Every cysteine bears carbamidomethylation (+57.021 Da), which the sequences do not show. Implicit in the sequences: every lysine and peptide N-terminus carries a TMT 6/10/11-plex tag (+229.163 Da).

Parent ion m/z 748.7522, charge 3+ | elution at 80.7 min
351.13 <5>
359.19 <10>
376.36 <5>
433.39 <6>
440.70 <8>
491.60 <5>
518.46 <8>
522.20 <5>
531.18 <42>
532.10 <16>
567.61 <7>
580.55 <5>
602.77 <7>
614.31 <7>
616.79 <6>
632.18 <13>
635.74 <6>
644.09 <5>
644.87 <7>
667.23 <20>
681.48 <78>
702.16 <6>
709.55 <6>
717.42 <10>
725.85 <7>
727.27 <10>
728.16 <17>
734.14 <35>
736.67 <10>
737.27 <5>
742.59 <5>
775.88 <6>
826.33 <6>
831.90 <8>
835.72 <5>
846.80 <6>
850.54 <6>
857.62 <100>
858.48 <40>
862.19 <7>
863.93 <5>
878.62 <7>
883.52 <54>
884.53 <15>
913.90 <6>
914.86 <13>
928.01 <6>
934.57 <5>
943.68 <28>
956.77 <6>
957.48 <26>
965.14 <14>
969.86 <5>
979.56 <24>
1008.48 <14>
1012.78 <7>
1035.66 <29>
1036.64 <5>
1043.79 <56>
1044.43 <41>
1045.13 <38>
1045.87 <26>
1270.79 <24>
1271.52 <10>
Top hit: EGDTIIVPGVEGPIVTQIR, carrying a sodium ion in place of a proton (+21.982 Da) at an undetermined site
Confidence: fairly high
Observed mass: 2243.235 Da
Peaks accounted for: b1 at 359.19, b3 at 531.18, b3 13C at 532.10, b4-H2O at 614.31, b4 at 632.18, b11^2+ at 681.48, a5 at 717.42, b5-H2O at 727.27, y7 at 826.33, y16^2+ at 857.62, y8 at 883.52, y8 13C at 884.53, b16^2+ or y17^2+ at 914.86, y18^2+ at 943.68, b7 at 957.48, b18^2+ at 1035.66

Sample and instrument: Species in the dataset: Homo sapiens and Mus musculus. Sample conditions: material: sorted blood reticulocytes; method: TMT multiplexed, SPS-MS3 with FAIMS; fraction: BPRP fraction 12. The enzyme used for digestion was trypsin. Fragmentation technique: CID. Fragments were measured at unit resolution, so match them within 0.5 m/z.